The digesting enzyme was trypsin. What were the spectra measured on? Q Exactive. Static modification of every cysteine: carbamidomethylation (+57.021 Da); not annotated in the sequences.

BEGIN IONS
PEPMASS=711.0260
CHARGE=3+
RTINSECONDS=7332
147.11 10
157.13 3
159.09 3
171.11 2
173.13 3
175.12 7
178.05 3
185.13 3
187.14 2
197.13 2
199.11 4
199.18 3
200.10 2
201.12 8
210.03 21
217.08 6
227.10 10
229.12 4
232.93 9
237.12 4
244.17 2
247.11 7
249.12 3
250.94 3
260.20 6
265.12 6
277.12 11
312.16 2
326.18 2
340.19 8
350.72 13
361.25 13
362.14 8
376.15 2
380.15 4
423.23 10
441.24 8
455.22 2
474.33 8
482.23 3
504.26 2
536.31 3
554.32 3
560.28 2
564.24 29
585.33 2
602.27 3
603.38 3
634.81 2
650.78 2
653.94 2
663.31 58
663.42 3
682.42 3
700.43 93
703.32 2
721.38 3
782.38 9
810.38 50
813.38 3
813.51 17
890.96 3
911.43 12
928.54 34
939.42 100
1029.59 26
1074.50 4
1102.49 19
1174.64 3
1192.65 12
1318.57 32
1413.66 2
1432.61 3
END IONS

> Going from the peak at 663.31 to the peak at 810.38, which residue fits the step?
Gap 147.07: phenylalanine (F), residue mass 147.07.

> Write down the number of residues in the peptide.
The peptide is 17 residues long.

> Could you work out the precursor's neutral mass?
2130.056 Da; that is (m/z − 1.00728) times 3.

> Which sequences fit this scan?
* RYEDVFEYTDLPEITLK (99%)

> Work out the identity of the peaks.
y1: 147.11
int. PE-CO: 199.11
int. DL-CO: 201.12
int. TD: 217.08
int. PE: 227.10
int. DL: 229.12
int. YT-CO: 237.12
int. YT-H2O: 247.11
int. FE-CO: 249.12
y2: 260.20
int. YT: 265.12
int. FE: 277.12
int. LPE: 340.19
y6++: 350.72
y3: 361.25
int. YTD-H2O: 362.14
int. YTD: 380.15
int. PEIT: 441.24
int. DLPE: 455.22
y4: 474.33
int. PEITL: 554.32
b4: 564.24
b9++: 602.27
y5: 603.38
b10-H2O++: 650.78
b5: 663.31
y6-H2O: 682.42
y6: 700.43
b6: 810.38
y7: 813.51
a7: 911.43
y8: 928.54
b7: 939.42
y9: 1029.59
a8: 1074.50
b8: 1102.49
y10-H2O: 1174.64
y10: 1192.65
b10: 1318.57

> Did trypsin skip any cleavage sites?
Yes, 1: after R1.

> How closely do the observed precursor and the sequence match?
The error is +1.9 ppm relative to the theoretical m/z of 711.0246.